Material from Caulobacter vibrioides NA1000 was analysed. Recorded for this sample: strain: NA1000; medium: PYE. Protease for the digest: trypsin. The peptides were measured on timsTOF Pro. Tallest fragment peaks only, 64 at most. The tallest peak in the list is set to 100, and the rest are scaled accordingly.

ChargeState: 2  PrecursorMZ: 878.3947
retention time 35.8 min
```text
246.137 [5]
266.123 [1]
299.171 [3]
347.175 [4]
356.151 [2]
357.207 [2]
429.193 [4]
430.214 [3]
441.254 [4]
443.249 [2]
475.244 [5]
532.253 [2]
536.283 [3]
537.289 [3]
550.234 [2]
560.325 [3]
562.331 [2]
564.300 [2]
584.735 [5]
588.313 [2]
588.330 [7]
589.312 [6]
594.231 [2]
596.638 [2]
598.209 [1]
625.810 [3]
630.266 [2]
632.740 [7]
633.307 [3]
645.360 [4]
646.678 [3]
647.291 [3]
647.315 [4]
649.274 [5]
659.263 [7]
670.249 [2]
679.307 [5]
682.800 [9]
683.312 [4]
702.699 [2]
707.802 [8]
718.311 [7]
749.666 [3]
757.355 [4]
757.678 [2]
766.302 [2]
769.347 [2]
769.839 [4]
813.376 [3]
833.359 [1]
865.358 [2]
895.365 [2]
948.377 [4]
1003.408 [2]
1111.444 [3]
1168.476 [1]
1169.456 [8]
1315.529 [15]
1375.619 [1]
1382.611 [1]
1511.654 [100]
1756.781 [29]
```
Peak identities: 356.151 = y_3; 550.234 = y_5; 647.291 = y_6; 833.359 = y_8; 948.377 = y_9; 1111.444 = y_10; 1168.476 = y_11; 584.735 = y_11 2+; 1315.529 = y_12; 707.802 = y_13 2+; 1511.654 = y_14; 441.254 = b_4; 588.330 = b_5; 769.347 = b_14 2+; 649.274 = y_12-H2O 2+; 1382.611 = b_13-H2O; 560.325 = a_5; 266.123 = internal GHA; 679.307 = internal PVFGYD
Sequences that fit: {"MLPVFGYDDAPHGHAE": "high, 99%"}
Molecular formula: C79H110N20O24S
Monoisotopic mass: 1754.7723 Da
Mass error: +1.5 ppm
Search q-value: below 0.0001
Protein match: Acyl-CoA dehydrogenase (CCNA_00726, A0A0H3C5E8)
Position in protein: 226-241
Taxon: Caulobacter vibrioides
Observed mass: 1754.775 Da
Cleavage: one end was not made by the enzyme